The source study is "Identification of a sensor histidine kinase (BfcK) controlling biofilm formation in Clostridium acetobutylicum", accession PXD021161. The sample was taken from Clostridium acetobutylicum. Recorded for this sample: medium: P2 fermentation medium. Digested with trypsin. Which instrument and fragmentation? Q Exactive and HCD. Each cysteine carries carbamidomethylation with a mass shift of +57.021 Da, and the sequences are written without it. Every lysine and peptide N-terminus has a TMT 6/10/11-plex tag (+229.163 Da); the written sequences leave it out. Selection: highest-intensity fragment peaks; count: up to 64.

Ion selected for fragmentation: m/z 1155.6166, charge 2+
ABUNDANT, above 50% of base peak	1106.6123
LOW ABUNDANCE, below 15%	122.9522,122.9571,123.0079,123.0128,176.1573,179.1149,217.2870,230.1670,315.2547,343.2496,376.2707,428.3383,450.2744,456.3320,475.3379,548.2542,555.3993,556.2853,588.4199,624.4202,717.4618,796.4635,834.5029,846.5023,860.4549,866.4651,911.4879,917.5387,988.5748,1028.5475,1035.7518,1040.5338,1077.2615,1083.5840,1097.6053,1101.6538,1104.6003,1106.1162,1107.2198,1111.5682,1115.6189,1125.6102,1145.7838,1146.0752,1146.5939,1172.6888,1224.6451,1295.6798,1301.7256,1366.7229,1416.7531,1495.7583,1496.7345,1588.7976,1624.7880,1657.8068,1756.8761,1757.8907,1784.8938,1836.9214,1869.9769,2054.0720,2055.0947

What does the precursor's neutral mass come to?
With 1.00728 as the proton mass, (m/z − 1.00728) × 2 = 2309.219 Da.

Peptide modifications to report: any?
Yes, the peptide carries phosphorylation on S4.

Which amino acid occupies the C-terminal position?
Lysine, written K.

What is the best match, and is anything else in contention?
  LIVS(ph)GDDEALAAEEIVK [firm, 99%]

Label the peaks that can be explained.
230.1670,cleaved tag
315.2547,a1
343.2496,b1
376.2707,y1
428.3383,a2
456.3320,b2
475.3379,y2
555.3993,b3
588.4199,y3
624.4202,b4-H3PO4
717.4618,y4
796.4635,b6-H3PO4
846.5023,y5
911.4879,b7-H3PO4
917.5387,y6
988.5748,y7
1040.5338,b8-H3PO4
1101.6538,y8
1106.6123,parent-H3PO4^2
1111.5682,b9-H3PO4
1146.5939,parent-H2O^2
1172.6888,y9
1224.6451,b10-H3PO4
1295.6798,b11-H3PO4
1301.7256,y10
1366.7229,b12-H3PO4
1416.7531,y11
1495.7583,b13-H3PO4
1588.7976,y13
1869.9769,y16-H3PO4

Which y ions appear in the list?
y1, y2, y3, y4, y5, y6, y7, y8, y9, y10, y11 and y13.